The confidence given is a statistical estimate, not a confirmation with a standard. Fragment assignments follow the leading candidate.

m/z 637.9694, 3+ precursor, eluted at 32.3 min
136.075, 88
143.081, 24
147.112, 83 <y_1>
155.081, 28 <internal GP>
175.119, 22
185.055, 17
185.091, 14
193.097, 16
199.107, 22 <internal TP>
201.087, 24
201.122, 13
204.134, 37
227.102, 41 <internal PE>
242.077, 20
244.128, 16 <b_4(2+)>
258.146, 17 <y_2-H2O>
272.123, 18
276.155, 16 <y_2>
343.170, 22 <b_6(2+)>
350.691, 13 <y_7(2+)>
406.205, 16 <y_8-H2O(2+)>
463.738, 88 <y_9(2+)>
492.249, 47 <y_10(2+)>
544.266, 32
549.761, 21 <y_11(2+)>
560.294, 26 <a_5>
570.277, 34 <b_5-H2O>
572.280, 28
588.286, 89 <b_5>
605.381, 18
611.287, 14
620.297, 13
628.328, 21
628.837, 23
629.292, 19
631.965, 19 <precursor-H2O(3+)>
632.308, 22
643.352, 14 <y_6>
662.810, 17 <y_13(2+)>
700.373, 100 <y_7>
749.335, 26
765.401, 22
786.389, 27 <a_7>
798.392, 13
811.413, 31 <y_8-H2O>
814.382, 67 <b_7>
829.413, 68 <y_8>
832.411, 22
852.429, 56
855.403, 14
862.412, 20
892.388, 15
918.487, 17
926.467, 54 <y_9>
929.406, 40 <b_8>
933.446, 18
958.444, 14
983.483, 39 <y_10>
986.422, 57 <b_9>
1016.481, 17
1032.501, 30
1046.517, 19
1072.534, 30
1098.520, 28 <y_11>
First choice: GRSWTPEN[Deamidated]GPEGGRPGEK [very high]
Elemental formula: C80H122N26O29; Calculated monoisotopic mass: 1910.8871 Da; Backbone bonds with an ion: 11 of 17; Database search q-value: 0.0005; Neutral mass: 1910.886 Da; Residues whose order the peaks leave open: G1-W4, G13-G16

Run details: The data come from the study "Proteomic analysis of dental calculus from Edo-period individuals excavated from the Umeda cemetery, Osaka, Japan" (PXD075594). Recorded for this sample: organism: Homo sapiens; material: dental calculus (archaeological). The peptides result from digestion with trypsin. MS2 spectra: HCD, acquired on Q Exactive Plus.